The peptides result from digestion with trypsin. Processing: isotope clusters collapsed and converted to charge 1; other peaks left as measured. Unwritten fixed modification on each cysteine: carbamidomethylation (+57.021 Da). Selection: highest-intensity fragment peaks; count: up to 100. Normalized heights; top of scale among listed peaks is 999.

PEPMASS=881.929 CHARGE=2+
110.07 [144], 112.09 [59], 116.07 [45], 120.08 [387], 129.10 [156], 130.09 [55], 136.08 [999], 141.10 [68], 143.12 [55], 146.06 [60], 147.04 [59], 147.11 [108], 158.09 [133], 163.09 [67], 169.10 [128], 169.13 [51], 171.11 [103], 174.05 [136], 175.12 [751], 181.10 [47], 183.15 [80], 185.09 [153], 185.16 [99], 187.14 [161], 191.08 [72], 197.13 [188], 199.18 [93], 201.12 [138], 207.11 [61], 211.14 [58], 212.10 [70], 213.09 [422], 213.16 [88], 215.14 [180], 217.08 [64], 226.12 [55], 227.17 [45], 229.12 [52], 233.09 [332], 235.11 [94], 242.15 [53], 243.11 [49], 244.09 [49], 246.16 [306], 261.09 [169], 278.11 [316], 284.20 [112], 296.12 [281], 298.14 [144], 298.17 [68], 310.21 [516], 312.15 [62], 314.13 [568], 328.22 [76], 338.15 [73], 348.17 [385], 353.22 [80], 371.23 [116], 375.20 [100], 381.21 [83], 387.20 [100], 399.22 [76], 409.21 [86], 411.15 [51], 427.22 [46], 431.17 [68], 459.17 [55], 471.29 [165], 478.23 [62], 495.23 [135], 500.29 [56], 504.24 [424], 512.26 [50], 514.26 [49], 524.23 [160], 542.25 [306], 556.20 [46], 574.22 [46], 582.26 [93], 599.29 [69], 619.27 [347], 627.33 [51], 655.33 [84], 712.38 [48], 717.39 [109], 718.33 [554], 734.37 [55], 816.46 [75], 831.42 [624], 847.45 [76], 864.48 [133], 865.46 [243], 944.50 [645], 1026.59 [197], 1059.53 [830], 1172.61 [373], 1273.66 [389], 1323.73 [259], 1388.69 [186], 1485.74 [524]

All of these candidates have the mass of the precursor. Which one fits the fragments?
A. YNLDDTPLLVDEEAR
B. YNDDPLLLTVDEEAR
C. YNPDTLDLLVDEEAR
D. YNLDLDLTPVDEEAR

Answer C: YNPDTLDLLVDEEAR. Totals of matched b and y ions: 10 for A, 8 for B, 14 for C and 8 for D.

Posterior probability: 99%
Labelled peaks: imm. R-NH3 at 112.09 | imm. Y at 136.08 | y1-NH3 at 158.09 | y1 at 175.12 | internal PD-CO at 185.09 | internal LV-CO at 185.16 | internal TL-CO at 187.14 | internal TL-H2O at 197.13 | internal LL-CO at 199.18 | internal LD-CO at 201.12 | internal NP at 212.10 | internal PD at 213.09 | internal LV at 213.16 | internal TL at 215.14 | internal DT at 217.08 | internal LL at 227.17 | internal LD at 229.12 | y2 at 246.16 | b2-NH3 at 261.09 | b2 at 278.11 | internal PDT-H2O at 296.12 | internal PDT at 314.13 | y3 at 375.20 | internal PDTL at 427.22 | y4 at 504.24 | internal PDTLD at 542.25 | b5-NH3 at 574.22 | y5 at 619.27 | internal PDTLDL at 655.33 | y6 at 718.33 | y13-H2O²⁺ at 734.37 | y7 at 831.42 | y8 at 944.50 | y9 at 1059.53 | y10 at 1172.61 | y11 at 1273.66 | y12 at 1388.69 | y13 at 1485.74